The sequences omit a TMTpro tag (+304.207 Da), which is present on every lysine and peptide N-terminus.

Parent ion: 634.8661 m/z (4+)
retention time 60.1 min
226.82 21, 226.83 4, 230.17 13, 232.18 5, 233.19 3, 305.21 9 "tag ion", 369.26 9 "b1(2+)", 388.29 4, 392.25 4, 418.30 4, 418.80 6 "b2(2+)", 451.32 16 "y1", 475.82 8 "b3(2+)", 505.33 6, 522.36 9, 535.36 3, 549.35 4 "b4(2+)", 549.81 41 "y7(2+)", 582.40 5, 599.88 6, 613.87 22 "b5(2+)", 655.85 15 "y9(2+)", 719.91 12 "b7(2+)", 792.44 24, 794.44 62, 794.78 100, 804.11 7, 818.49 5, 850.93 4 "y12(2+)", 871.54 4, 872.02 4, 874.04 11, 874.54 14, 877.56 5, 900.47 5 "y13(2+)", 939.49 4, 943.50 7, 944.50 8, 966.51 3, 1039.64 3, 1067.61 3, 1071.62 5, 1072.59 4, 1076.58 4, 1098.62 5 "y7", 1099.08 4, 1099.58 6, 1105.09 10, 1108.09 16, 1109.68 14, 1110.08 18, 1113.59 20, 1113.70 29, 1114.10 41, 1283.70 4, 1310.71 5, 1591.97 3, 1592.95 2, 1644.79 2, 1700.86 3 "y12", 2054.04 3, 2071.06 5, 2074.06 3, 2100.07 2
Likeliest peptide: KVNFEPDSAFRGEK, 0.99
Modifications: only the fixed ones
Elemental formula: C96[13C]21H185N23[15N]6O32
Calculated monoisotopic mass: 2535.4267 Da
Explained intensity: 22%
Cleavages seen: 7 of 13
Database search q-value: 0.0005
Measured neutral mass: 2535.435 Da

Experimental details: Protein digestion was performed with trypsin. Measurements were performed with Orbitrap Fusion Lumos as the instrument.